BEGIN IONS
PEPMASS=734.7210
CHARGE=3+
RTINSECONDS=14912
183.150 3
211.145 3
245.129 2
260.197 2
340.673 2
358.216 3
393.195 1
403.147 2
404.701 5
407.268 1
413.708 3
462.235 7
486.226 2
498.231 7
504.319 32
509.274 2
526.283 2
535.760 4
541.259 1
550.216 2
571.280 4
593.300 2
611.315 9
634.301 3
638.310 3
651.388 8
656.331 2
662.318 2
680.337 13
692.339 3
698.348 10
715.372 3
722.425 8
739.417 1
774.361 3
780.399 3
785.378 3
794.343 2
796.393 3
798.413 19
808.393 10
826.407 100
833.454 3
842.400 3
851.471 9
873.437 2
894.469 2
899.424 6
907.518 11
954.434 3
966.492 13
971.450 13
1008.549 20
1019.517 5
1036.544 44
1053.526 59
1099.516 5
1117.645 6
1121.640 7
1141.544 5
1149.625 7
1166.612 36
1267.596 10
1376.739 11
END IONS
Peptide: ERPDLSQPLISDEAFPFLK - 99%
PTMs: none | Monoisotopic mass: 2201.1368 Da | Taxon: Toxoplasma gondii | Observed mass: 2201.141 Da | Order not fixed by the main ion series: E1-D4, L18-K19
Assigned peaks: 183.150: PL-CO internal, 211.145: PL internal, 245.129: FP internal, 260.197: y2, 340.673: b6-H2O++, 358.216: PFL internal, 403.147: SDEA internal, 404.701: b7-H2O++, 407.268: y3, 413.708: b7++, 462.235: b8++, 498.231: b4, 504.319: y4, 541.259: PDLSQ internal, 593.300: b5-H2O, 611.315: b5, 651.388: y5, 680.337: b6-H2O, 698.348: b6, 722.425: y6, 798.413: a7, 808.393: b7-H2O, 826.407: b7, 833.454: y7-H2O, 851.471: y7, 966.492: y8, 1008.549: a9, 1019.517: b9-NH3, 1036.544: b9, 1053.526: y9, 1121.640: a10, 1149.625: b10, 1166.612: y10, 1376.739: y12

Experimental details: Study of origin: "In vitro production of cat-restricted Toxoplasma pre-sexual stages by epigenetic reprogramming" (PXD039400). The study covers Homo sapiens and Toxoplasma gondii RH. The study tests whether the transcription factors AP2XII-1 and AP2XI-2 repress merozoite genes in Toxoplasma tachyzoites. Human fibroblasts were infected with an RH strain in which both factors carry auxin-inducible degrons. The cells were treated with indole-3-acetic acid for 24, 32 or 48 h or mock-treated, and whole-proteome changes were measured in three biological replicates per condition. Sample details: strain: RH AP2XII-1 mAID / AP2XI-2 mAID; material: infected human foreskin fibroblast cells; genotype: AP2XII-1 and AP2XI-2 conditional double knockdown (auxin-inducible degron); treatment: indole-3-acetic acid (AP2 depletion); time: 48 h; medium: DMEM with 10% fetal bovine serum. Enzymatic digestion was performed using trypsin. Spectra from Q Exactive HF.